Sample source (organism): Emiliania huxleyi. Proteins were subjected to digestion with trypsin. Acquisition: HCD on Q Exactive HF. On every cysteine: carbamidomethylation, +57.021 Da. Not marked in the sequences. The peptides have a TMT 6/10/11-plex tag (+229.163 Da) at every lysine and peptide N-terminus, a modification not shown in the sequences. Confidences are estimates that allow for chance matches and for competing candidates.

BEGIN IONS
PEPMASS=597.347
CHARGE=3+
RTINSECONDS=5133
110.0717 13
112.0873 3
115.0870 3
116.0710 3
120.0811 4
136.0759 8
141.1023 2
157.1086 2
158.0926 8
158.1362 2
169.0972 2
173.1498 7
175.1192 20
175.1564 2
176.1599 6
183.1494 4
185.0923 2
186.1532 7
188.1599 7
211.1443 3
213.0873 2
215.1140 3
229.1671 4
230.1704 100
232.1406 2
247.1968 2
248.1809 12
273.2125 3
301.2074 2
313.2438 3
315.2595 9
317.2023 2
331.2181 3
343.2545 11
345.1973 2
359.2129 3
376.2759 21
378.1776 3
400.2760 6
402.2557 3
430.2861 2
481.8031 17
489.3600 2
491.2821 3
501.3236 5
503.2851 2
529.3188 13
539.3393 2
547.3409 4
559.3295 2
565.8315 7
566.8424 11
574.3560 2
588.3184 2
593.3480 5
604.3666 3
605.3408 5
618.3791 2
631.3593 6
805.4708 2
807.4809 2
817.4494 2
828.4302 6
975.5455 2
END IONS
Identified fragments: Imm-R-NH3 at 112.0873, Imm-Y at 136.0759, y(1)-H2O at 157.1086, y(1)-NH3 at 158.0926, y(1) at 175.1192, y(2)-NH3 at 215.1140, intact tag at 230.1704, y(2) at 232.1406, a(1) at 315.2595, b(1) at 343.2545, y(3)-NH3 at 378.1776, b(2) at 400.2760, y(6)(2+) at 481.8031, a(3) at 501.3236, b(3) at 529.3188, y(5)-NH3 at 588.3184, b(7)(2+) at 593.3480, y(5) at 605.3408, y(9)(2+) at 631.3593, b(6) at 828.4302
Putative IDs:
- IGEPSDKPLYGR, near certain, 99%
Mods: only the fixed ones
Elemental formula: C75[13C]8H134N18[15N]2O23
Intensity explained: 57%
Cleavages seen: 7 of 11
Observed mass: 1789.019 Da
Order not fixed by the main ion series: P4-D6, P8-Y10